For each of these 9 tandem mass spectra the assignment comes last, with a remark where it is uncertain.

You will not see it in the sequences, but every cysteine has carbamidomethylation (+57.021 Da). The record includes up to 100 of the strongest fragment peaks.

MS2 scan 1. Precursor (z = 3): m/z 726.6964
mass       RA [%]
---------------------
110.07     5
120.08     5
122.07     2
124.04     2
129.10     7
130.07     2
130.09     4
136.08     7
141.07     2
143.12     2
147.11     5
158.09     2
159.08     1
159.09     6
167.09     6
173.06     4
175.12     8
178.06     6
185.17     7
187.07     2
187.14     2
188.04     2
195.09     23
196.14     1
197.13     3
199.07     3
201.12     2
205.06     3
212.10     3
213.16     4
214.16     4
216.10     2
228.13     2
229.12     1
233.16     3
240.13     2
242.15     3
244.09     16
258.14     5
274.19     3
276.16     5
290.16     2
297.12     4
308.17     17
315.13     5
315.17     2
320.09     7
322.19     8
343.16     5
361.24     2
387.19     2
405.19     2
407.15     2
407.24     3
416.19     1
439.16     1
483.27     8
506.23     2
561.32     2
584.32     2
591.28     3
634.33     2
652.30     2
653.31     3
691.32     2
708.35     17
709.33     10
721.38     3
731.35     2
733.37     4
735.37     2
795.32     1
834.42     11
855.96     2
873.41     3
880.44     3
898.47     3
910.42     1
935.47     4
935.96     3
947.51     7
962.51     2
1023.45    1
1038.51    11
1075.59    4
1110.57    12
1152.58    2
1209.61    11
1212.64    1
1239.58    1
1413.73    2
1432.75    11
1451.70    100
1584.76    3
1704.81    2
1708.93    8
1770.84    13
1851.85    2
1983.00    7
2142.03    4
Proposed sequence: GHLVWDQEGTRPPIWEEK isolated at M+1 [very strong]
Molecular formula: C99H145N27O29 | Monoisotopic mass: 2176.0702 Da | Organism: Sordaria macrospora
Peaks accounted for:
immonium H	110.07
y1-H2O	129.10
y1-NH3	130.09
internal-GT-H2O	141.07
y1	147.11
internal-GT	159.08
immonium W	159.09
a2	167.09
internal-LV-CO	185.17
internal-EG	187.07
b2	195.09
internal-LV	213.16
internal-DQ-CO	216.10
internal-DQ	244.09
y2-H2O	258.14
y2	276.16
b3-H2O	290.16
internal-QEG-H2O	297.12
b3	308.17
internal-QEG	315.13
y3-H2O	387.19
b4	407.24
y4	591.28
b6	708.35
y12 2+	735.37
y7	898.47
y15 2+	935.47
y10	1212.64
y13	1584.76
y14	1770.84
y16	1983.00

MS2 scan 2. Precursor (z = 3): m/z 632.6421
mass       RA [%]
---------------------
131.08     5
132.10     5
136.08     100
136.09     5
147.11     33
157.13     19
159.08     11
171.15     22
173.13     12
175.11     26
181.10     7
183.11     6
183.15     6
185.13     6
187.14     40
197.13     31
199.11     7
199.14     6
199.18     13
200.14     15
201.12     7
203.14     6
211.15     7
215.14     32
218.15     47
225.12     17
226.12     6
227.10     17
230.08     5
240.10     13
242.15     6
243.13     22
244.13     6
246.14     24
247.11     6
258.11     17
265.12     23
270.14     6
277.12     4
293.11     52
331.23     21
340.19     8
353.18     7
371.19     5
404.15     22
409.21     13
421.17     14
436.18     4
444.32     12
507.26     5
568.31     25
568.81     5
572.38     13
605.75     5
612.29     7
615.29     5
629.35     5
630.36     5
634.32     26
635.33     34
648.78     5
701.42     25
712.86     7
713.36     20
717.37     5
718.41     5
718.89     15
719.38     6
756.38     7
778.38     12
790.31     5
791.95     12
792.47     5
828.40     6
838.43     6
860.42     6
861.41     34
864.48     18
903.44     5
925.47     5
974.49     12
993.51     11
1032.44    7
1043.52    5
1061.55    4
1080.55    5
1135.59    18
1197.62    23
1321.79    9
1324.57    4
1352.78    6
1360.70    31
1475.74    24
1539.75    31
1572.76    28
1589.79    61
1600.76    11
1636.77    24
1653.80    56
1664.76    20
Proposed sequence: (fo)-TLNDM(ox)RQEYEQLIAK [moderate]; or T(fo)LNDM(ox)RQEYEQLIAK [very weak]
Organism: Homo sapiens
Peaks accounted for, taking the likeliest candidate:
immonium Y	136.08
y1	147.11
y2-H2O	200.14
y2-NH3	201.12
a2	215.14
y2	218.15
b2-H2O	225.12
b2	243.13
y3	331.23
internal-EQL-H2O	353.18
internal-EQL	371.19
internal-QEY	421.17
y4	444.32
y5	572.38
y6	701.42
y11 2+	712.86
y7	864.48
y8	993.51
b8	1032.44
b10	1324.57
y12-CH4SO	1475.74
y12	1539.75
y13-CH4SO	1589.79
y13-NH3	1636.77
y13	1653.80

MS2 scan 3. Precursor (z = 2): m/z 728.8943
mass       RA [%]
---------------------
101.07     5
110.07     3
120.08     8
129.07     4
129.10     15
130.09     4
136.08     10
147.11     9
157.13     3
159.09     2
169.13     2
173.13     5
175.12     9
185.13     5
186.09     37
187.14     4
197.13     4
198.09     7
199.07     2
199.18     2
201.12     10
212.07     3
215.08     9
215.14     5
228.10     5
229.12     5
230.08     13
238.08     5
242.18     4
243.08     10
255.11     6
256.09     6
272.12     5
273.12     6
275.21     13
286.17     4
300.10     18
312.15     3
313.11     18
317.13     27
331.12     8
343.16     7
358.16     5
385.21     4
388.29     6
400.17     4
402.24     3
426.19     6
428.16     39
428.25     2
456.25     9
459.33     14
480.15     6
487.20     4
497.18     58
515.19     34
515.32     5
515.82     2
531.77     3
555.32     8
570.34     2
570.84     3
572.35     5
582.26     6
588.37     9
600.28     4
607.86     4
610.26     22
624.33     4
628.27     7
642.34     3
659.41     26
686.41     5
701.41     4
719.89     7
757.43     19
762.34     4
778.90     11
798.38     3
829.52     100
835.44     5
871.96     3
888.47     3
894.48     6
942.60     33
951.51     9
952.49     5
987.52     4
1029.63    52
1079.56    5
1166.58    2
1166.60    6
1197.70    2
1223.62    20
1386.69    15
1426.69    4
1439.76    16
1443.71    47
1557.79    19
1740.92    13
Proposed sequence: unknown

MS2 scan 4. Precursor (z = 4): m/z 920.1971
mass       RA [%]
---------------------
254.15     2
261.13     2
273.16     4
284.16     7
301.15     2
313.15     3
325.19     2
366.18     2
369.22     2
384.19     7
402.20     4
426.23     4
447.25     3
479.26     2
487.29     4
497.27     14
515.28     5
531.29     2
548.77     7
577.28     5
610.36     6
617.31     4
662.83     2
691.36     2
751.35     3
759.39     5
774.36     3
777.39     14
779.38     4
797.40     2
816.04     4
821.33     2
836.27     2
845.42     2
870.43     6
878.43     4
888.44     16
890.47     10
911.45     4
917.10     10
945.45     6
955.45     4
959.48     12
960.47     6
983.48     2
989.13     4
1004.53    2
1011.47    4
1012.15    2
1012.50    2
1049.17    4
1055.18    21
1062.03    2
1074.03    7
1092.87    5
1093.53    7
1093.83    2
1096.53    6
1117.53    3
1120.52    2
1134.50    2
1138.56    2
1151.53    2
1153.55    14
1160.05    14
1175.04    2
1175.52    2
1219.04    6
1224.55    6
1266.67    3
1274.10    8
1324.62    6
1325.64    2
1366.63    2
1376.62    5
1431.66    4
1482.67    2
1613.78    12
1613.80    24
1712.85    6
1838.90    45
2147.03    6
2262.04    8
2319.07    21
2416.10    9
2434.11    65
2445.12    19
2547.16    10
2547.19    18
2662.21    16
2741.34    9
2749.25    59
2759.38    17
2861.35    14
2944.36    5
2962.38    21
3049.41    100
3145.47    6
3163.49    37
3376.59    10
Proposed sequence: ATGATLLSTLSDLN(deam)GDEKFEPSYLGHAEEVVQER [very strong]
Molecular formula: C159H249N41O59 | Monoisotopic mass: 3676.7744 Da | Organism: Sordaria macrospora
Peaks accounted for:
a4	273.16
b4	301.15
b5-H2O	384.19
b5	402.20
a6	487.29
b6-H2O	497.27
b6	515.28
y4	531.29
y9 2+	548.77
y10 2+	577.28
b7-H2O	610.36
y6	759.39
y7-H2O	870.43
y7	888.44
y24 3+	917.10
y16 2+	945.45
y8	959.48
y28 3+	1055.18
y18 2+	1074.03
y29 3+	1092.87
y9	1096.53
y20-NH3 2+	1151.53
y10	1153.55
y20 2+	1160.05
y11	1266.67
y22 2+	1274.10
y24-NH3 2+	1366.63
y25 2+	1431.66
y14	1613.80
y18	2147.03
y19	2262.04
y20	2319.07
y21-H2O	2416.10
y21	2434.11
y22	2547.19
y23	2662.21
y24	2749.25
y28-H2O	3145.47
y28	3163.49

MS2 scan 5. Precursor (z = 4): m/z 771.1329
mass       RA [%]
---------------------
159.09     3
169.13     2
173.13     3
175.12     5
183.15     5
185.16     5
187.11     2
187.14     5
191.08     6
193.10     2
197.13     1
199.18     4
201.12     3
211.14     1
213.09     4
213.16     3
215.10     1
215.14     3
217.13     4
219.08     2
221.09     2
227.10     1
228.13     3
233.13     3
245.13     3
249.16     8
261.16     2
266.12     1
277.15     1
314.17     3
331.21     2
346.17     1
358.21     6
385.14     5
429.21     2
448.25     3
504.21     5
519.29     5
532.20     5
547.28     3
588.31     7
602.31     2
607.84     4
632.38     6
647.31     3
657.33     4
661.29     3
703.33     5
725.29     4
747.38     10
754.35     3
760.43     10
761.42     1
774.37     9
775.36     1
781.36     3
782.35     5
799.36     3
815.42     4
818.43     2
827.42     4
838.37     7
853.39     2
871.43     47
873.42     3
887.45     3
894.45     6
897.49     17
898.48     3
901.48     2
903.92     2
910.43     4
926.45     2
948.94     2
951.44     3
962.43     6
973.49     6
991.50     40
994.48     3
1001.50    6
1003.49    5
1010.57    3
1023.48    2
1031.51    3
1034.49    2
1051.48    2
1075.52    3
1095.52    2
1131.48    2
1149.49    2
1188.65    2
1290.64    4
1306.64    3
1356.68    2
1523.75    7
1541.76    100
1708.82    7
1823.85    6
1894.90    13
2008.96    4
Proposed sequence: M(ox)APLPDGTYLIANGAHHGFAGFGLANNPNK [strong]
Molecular formula: C138H205N39O40S | Monoisotopic mass: 3080.4927 Da | Organism: Sordaria macrospora
Peaks accounted for:
a2	191.08
b2	219.08
y2	261.16
y3	358.21
b4	429.21
y6	657.33
b21 3+	703.33
b8-H2O	781.36
b8	799.36
y8	827.42
b9	962.43
y10	1031.51
b10	1075.52
y13	1306.64
b13-NH3	1356.68
y17	1708.82

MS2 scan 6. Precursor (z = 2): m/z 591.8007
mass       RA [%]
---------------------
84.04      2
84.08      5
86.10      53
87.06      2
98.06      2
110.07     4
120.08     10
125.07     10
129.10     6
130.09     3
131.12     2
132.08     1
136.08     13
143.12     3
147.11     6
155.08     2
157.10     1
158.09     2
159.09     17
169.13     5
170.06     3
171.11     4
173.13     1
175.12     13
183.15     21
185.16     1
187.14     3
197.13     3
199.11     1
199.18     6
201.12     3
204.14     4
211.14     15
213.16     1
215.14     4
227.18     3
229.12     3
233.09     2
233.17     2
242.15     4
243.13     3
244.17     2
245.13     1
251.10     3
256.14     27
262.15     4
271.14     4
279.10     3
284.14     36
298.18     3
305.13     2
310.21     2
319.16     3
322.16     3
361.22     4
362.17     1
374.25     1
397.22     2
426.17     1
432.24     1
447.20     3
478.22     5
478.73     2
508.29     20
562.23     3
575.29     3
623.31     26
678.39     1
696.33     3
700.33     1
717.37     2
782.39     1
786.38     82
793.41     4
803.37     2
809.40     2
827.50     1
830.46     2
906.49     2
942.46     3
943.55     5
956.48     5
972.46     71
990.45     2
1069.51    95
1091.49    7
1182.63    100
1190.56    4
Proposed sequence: IPWYDFVSR [very strong]
Molecular formula: C58H79N13O14 | Monoisotopic mass: 1181.5869 Da | Organism: Sordaria macrospora
Peaks accounted for:
immonium L/I	86.10
immonium F	120.08
immonium Y	136.08
y1-NH3	158.09
immonium W	159.09
y1	175.12
a2	183.15
b2	211.14
internal-YD-CO	251.10
internal-PW-CO	256.14
y2	262.15
internal-YD	279.10
internal-PW	284.14
y3	361.22
internal-DFV	362.17
b3	397.22
internal-YDF	426.17
internal-PWY	447.20
y7-NH3 2+	478.22
y4	508.29
internal-PWYD	562.23
y5	623.31
y6	786.38
y7	972.46
y8	1069.51

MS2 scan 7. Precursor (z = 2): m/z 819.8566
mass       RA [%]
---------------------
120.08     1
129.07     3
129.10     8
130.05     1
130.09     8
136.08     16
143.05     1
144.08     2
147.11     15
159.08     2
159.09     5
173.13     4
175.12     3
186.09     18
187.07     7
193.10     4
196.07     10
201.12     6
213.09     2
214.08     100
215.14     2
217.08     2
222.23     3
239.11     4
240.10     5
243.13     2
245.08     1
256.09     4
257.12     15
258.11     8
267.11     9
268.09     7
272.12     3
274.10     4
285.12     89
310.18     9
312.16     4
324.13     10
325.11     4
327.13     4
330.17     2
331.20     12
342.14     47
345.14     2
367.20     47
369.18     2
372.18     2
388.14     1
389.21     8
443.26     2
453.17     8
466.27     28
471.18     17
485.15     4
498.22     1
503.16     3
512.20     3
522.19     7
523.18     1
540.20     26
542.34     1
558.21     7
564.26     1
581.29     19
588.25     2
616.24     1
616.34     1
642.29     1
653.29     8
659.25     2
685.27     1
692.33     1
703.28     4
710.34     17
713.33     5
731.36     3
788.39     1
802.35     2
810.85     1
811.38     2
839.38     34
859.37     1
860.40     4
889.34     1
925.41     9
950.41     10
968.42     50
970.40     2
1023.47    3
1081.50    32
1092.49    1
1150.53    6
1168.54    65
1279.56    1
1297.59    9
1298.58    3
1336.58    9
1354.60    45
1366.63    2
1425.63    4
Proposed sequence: (fo)-NAAGESLEEEDVGYK [strong]
Molecular formula: C68H103N17O30 | Monoisotopic mass: 1637.7057 Da | Organism: Sordaria macrospora
Peaks accounted for:
internal-AG	129.07
y1-H2O	129.10
y1-NH3	130.09
immonium Y	136.08
b1	143.05
y1	147.11
internal-GE-CO	159.08
internal-SL-CO	173.13
a2	186.09
internal-GE	187.07
b2-H2O	196.07
internal-SL	201.12
b2	214.08
internal-LE-CO	215.14
internal-ES	217.08
internal-AGE-H2O	240.10
internal-LE	243.13
internal-ED	245.08
internal-GES-H2O	256.09
a3	257.12
internal-AGE	258.11
b3-H2O	267.11
b3-NH3	268.09
internal-DVG	272.12
internal-GES	274.10
b3	285.12
y2	310.18
internal-ESL-H2O	312.16
b4-H2O	324.13
b4-NH3	325.11
internal-ESL	330.17
b4	342.14
internal-AGES	345.14
y3	367.20
internal-EEE	388.14
b5-H2O	453.17
y4	466.27
b5	471.18
internal-EEED	503.16
b6-H2O	540.20
b6	558.21
y5	581.29
b7-H2O	653.29
y6-H2O	692.33
y6	710.34
parent-H2O 2+	810.85
y7	839.38
y8-H2O	950.41
y8	968.42
y9	1081.50
y10-H2O	1150.53
y10	1168.54
y11-H2O	1279.56
y12-H2O	1336.58
y12	1354.60
y13	1425.63

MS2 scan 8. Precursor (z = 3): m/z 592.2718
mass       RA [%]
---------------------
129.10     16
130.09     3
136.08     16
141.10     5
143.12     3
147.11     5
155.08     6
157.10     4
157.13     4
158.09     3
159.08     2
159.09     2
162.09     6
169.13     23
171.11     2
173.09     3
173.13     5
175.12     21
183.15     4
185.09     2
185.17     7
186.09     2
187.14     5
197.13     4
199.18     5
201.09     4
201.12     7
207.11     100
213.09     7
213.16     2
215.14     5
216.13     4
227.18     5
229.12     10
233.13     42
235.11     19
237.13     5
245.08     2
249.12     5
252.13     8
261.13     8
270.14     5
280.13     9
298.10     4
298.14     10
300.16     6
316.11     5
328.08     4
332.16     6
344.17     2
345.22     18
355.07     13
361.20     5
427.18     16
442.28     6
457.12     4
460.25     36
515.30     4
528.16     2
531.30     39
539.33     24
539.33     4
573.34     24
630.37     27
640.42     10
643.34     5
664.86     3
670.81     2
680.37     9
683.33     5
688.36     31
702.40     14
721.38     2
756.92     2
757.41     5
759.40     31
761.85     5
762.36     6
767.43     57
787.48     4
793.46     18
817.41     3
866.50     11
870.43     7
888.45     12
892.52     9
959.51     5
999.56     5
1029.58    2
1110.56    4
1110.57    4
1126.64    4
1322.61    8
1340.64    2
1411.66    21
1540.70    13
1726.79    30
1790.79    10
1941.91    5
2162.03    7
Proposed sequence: SFEAS(fo)DDEVHVGLWR [strong]
Molecular formula: C78H111N21O27 | Monoisotopic mass: 1773.7958 Da | Organism: Sordaria macrospora
Peaks accounted for:
y1-NH3	158.09
immonium W	159.09
y1	175.12
a2	207.11
b2	235.11
internal-EAS(fo)-H2O	298.10
internal-EAS(fo)	316.11
y2-NH3	344.17
y2	361.20
y4	531.30
y5	630.37
y11 2+	670.81
y13-H2O 2+	761.85
y6	767.43
y7	866.50
y9	1110.57
y11-H2O	1322.61
y11	1340.64
y12	1411.66
y13	1540.70

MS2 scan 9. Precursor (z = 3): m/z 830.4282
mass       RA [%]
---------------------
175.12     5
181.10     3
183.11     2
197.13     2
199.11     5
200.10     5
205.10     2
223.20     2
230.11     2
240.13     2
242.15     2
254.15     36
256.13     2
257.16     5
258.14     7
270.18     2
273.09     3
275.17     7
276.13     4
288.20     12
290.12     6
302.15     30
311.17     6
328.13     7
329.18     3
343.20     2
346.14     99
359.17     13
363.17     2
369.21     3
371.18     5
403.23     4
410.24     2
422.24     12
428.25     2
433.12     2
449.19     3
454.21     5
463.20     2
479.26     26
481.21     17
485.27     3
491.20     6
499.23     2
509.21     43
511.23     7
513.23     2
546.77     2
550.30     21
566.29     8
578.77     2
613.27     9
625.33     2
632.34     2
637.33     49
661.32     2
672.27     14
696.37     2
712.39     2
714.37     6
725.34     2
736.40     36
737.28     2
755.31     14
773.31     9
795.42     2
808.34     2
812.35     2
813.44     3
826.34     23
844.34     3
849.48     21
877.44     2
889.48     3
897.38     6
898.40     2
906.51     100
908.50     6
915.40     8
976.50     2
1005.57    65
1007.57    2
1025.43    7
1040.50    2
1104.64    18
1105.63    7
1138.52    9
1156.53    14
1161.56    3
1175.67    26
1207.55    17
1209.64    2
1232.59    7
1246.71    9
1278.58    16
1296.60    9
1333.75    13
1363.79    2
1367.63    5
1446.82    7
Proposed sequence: (fo)-IGM(ox)YYTAAQLSAAVVGLVSAGFQK [strong]
Molecular formula: C113H177N27O34S | Monoisotopic mass: 2488.2672 Da | Organism: Sordaria macrospora
Peaks accounted for:
b2-H2O	181.10
b2	199.11
internal-AQ	200.10
internal-GF	205.10
internal-SAA	230.11
y4 2+	240.13
internal-QL	242.15
y2-H2O	257.16
y2-NH3	258.14
internal-AVV	270.18
y2	275.17
internal-FQ	276.13
internal-QLS-H2O	311.17
b3-H2O	328.13
internal-QLS	329.18
b3	346.14
internal-SAGF	363.17
y3	422.24
y4	479.26
a4	481.21
b4-H2O	491.20
b4	509.21
y5	550.30
y6	637.33
b5	672.27
y7	736.40
b6-H2O	755.31
b6	773.31
b7-H2O	826.34
y8	849.48
y9-NH3	889.48
b8-H2O	897.38
y9	906.51
y10	1005.57
b9-H2O	1025.43
y11	1104.64
b10-H2O	1138.52
b10	1156.53
y12	1175.67
y13	1246.71
b12-H2O	1296.60
y14	1333.75
b13-H2O	1367.63

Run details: Source organism: Sordaria macrospora. Enzyme used for proteolysis: trypsin. The experiment used Q Exactive HF as its mass spectrometer. Peaks come from MaxQuant's processed lists, in which most multiply charged fragments are given as 1+.